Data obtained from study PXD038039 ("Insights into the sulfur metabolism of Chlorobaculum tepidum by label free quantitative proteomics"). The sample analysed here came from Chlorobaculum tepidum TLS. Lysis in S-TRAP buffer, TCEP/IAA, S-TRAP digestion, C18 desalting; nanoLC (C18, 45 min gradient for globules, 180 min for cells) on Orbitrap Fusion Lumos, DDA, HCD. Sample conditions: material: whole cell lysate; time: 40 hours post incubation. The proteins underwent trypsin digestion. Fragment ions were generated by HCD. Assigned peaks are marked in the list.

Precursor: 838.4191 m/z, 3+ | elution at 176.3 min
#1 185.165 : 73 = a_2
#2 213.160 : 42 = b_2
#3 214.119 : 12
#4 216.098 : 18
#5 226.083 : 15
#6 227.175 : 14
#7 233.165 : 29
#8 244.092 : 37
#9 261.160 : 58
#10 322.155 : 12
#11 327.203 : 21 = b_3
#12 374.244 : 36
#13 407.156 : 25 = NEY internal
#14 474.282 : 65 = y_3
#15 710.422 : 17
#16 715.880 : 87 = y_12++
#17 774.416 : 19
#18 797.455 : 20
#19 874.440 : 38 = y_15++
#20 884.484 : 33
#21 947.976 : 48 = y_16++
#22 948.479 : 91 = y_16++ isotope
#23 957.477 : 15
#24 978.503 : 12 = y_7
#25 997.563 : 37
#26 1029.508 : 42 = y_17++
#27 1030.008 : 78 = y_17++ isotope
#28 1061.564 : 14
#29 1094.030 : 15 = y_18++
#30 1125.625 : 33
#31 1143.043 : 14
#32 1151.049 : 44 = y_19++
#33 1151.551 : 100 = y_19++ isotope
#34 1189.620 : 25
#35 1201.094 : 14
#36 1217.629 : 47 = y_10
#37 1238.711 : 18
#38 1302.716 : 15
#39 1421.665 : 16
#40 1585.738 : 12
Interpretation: IVNEYFTTDGRPAAFIEDWLR
Chance of being right: 90%
Could also be: none
PTMs: none
Explained intensity: 61%
Backbone bonds with an ion: 9 of 20
Protein: Uncharacterized protein (CT0959, Q8KDT5)
Position in protein: 52-72